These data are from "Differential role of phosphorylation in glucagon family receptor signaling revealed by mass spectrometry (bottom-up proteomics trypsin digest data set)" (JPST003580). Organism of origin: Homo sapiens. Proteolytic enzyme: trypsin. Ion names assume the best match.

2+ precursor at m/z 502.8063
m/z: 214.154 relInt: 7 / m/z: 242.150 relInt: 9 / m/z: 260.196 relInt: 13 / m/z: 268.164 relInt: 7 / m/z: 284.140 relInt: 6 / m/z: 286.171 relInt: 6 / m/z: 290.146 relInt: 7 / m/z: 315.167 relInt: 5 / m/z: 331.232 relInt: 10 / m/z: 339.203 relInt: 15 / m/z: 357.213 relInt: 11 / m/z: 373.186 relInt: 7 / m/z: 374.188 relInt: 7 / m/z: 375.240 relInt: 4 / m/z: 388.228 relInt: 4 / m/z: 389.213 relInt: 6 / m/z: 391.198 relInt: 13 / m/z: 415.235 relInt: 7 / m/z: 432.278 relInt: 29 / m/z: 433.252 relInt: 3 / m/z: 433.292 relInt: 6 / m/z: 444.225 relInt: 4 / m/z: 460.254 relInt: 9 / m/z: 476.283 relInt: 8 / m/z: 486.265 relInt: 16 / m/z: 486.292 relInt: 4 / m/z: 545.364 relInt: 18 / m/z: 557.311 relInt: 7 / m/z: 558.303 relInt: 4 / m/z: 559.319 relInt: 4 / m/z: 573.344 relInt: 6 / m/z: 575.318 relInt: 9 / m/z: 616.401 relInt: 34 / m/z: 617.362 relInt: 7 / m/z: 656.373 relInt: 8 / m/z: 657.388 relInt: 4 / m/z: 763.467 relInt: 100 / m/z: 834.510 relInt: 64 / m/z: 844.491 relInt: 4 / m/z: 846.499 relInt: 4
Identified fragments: 260.196 = y2 +IK; 331.232 = y3 +A; 432.278 = y4 +T; 545.364 = y5 +I; 616.401 = y6 +A; 763.467 = y7 +F; 834.510 = y8 +A; 242.150 = b2 +(cam)-IA; 389.213 = b3 +F; 460.254 = b4 +A; 573.344 = b5 +I; 656.373 = b6-H2O; 214.154 = a2; 357.213 = int(AITA)
Best candidate: (cam)-IAFAITAIK
Probability correct: 85%
Calculated monoisotopic mass: 1003.6066 Da
Precursor mass error: -8.5 ppm
Intensity explained: 65%
Bond coverage: 7 of 8
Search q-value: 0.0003
Protein: Small ribosomal subunit protein uS13 (RPS18, P62269)
Position in protein: 26-34